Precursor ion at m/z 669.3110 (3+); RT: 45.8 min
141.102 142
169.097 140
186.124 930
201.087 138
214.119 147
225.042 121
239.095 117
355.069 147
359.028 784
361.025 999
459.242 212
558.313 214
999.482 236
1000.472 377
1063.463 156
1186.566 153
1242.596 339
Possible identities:
1. NVAEASQGSVGM(ox)WDVHFR, 0.90
Molecular formula: C86H128N26O28S
Theoretical neutral mass: 2004.9112 Da
Error: -0.0 ppm
Bonds covered: 5 of 17
Protein: Exo-beta-1,3-glucanase Exg0 (AFUA_1G14450, E9R226)
Protein positions: 693-710
Order not fixed by the main ion series: N1-V2, A3-V10, M12-D14, H16-R18
Assignments: a(2) at 186.12; b(11) at 1000.47; y(11)-CH4SO at 1242.60; y(8)-CH4SO at 999.48; y(4) at 558.31; y(3) at 459.24; y(8) at 1063.46; b(2) at 214.12

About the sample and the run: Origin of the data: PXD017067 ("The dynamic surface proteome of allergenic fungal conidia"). The study profiles surface-exposed and secreted proteins of allergenic fungal conidia by trypsin shaving, comparing the Aspergillus fumigatus surface proteome across growth temperatures and germination stages, and extends the comparison to Alternaria alternata, Penicillium rubens and Cladosporium herbarum. The protein sample was treated with trypsin for digestion. Acquisition was done on Q Exactive.